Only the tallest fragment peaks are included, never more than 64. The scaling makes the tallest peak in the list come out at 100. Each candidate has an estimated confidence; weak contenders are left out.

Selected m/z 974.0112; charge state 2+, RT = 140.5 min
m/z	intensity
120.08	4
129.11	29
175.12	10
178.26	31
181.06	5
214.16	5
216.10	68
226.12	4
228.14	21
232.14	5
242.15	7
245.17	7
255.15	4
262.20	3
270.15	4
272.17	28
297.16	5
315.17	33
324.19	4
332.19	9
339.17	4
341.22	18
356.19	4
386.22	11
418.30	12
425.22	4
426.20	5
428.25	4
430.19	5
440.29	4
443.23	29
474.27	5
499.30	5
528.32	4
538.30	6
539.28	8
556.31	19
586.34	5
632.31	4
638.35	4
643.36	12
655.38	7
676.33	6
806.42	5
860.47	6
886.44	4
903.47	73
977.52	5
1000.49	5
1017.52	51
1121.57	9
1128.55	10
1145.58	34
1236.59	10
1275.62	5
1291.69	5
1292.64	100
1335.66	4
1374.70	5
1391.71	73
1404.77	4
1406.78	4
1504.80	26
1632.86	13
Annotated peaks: 175.12 [y1 +R]; 272.17 [y2 +P]; 386.22 [y3 +N]; 499.30 [y4 +L]; 586.34 [y5 +S]; 643.36 [y6 +G]; 806.42 [y7 +Y]; 903.47 [y8 +P]; 1017.52 [y9 +N]; 1145.58 [y10 +Q]; 1292.64 [y11 +F]; 1391.71 [y12 +V]; 1504.80 [y13 +I]; 1632.86 [y14 +Q]; 216.10 [b2 +SQ]; 315.17 [b3 +V]; 443.23 [b4 +Q]; 556.31 [b5 +I]; 655.38 [b6 +V]; 255.15 [y2-NH3]; 886.44 [y8-NH3]; 1000.49 [y9-NH3]; 1128.55 [y10-NH3]; 1275.62 [y11-NH3]; 1374.70 [y12-NH3]; 297.16 [b3-H2O]; 425.22 [b4-H2O]; 426.20 [b4-NH3]; 538.30 [b5-H2O]; 539.28 [b5-NH3]; 638.35 [b6-NH3]; 528.32 [a5]; 214.16 [internal QI-CO]; 228.14 [internal QV]; 242.15 [internal QI]; 341.22 [internal VQI]; 356.19 [internal QVQ]; 440.29 [internal VQIV]; 632.31 [internal PYGSLN]; 120.08 [imm F]
Possible peptides: {"SQVQIVFQNPYGSLNPR": 0.99}
Molecular formula: C87H135N25O26 | Monoisotopic mass: 1946.0010 Da | Cleavages seen: 15 of 16 | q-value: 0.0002 | Source protein: Dipeptide ABC transporter, ATP-binding protein (dppFch1, Q2KC82) | Protein positions: 88-104 | Organism: Rhizobium etli | Observed mass: 1946.008 Da | Stretches of unproven order: S1-Q2

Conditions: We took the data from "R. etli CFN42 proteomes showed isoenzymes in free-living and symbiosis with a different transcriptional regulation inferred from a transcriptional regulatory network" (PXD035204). Source species: Rhizobium etli CFN 42. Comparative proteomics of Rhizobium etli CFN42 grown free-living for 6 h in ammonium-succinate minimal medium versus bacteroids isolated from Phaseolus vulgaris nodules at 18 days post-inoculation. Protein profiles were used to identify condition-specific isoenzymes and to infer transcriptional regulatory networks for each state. The sample: strain: CFN42; material: bacteroids from root nodules; setting: symbiosis with Phaseolus vulgaris; time: 18 days post-inoculation. Digestion protease: trypsin. Peptides were fragmented with HCD and the spectra were recorded on LTQ.